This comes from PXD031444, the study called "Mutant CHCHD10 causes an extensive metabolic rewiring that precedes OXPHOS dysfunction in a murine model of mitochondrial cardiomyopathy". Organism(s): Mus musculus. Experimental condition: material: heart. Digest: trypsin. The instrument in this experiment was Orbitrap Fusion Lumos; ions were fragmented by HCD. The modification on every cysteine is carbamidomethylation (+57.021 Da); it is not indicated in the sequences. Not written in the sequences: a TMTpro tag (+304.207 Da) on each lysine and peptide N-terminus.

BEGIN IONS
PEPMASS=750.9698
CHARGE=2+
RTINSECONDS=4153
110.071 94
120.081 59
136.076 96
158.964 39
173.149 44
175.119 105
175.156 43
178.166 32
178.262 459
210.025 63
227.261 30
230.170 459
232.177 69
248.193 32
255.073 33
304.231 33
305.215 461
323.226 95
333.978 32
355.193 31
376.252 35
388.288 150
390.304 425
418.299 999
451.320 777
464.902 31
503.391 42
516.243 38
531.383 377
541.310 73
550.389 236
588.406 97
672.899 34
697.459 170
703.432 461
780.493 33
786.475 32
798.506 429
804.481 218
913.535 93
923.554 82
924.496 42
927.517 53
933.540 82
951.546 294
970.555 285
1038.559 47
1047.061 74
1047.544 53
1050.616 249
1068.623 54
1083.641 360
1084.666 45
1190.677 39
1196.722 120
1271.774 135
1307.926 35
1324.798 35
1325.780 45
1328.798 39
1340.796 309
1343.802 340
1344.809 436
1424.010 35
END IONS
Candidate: IIGDTFVK
Certainty: firm
Formula: C58[13C]14H119N11[15N]4O18 | Calculated mass: 1499.9209 Da | Precursor error: +2.8 ppm | Backbone bonds with an ion: 7 of 7 | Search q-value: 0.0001 | Precursor neutral mass: 1499.925 Da | Order taken from the database: none
Peak annotations: imm. F = 120.081, cleaved tag = 305.215, a1 = 390.304, b1 = 418.299, y1 = 451.320, a2 = 503.391, b2 = 531.383, y2 = 550.389, b3 = 588.406, y3 = 697.459, b4 = 703.432, y4-H2O = 780.493, b5-H2O = 786.475, y4 = 798.506, b5 = 804.481, y5 = 913.535, a6 = 923.554, b6-H2O = 933.540, b6 = 951.546, y6 = 970.555, b7 = 1050.616, y7 = 1083.641